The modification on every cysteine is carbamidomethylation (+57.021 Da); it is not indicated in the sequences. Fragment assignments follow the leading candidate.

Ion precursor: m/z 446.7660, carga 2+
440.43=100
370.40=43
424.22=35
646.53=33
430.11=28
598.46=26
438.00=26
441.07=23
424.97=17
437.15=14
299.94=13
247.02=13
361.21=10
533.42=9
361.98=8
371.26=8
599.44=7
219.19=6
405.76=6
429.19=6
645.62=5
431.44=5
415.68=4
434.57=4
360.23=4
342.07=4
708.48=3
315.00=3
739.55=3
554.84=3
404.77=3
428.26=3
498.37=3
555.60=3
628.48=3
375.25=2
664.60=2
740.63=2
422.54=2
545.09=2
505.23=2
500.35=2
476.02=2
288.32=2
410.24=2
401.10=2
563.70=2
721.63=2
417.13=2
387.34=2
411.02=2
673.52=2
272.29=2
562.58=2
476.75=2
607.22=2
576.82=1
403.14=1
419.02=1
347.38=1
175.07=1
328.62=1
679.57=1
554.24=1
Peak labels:
  646.53 y6
  438.00 precursor-H2O^2
  247.02 b2
  533.42 y5
  219.19 a2
  360.23 b3
  628.48 y6-H2O
  375.25 y3
Ranking: {"FVLGTLSR": "very likely, 95%"}
Mods: none
Calculated mass: 891.5178 Da
Error: -0.4 ppm
Bond coverage: 3 of 7
Observed mass: 891.517 Da
Order not fixed by the main ion series: F1-V2, G4-T5, L6-R8

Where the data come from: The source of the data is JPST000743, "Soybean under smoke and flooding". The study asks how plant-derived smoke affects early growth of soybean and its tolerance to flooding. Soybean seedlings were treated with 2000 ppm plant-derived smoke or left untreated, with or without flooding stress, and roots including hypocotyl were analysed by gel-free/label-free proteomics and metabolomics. Sample conditions: organism: Glycine max. The proteins underwent trypsin digestion. The mass spectrometer used for acquisition was LTQ Orbitrap. Fragment masses are of low resolution, good to about 0.5 m/z.